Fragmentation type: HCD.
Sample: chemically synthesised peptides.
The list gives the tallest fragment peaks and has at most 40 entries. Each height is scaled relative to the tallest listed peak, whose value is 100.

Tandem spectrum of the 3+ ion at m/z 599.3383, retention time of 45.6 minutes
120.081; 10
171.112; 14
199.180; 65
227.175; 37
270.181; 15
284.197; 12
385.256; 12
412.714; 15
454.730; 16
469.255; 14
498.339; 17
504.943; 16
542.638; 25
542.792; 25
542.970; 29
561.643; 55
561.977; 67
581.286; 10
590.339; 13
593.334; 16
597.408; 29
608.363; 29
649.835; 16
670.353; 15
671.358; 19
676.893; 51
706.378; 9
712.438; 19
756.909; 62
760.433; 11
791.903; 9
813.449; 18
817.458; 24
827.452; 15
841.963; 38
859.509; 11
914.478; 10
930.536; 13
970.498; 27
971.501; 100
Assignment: LGLC(cam)HSRIFDVLLPR
How sure: 0.99
Also possible: nothing close
Molecular formula: C81H134N24O20S; Share of listed intensity explained: 72%; Backbone bonds with an ion: 11 of 14; Residues the ladder does not order: S6-R7, L13-R15
Peak labels: 120.08: F immonium, 171.11: b2, 199.18: internal LL-CO, 227.18: internal LL, 284.20: b3, 385.26: y3, 412.71: b7++, 469.26: b8++, 498.34: y4, 504.94: y12+++, 542.64: y13+++, 542.79: b9++, 542.97: y13+++ 13C, 561.64: y14+++, 561.98: y14+++ 13C, 581.29: b5, 593.33: prec-H2O+++, 597.41: y5, 608.36: y10++, 649.84: b11++, 676.89: y11++, 706.38: b12++, 712.44: y6, 756.91: y12++, 813.45: y13++, 841.96: y14++, 859.51: y7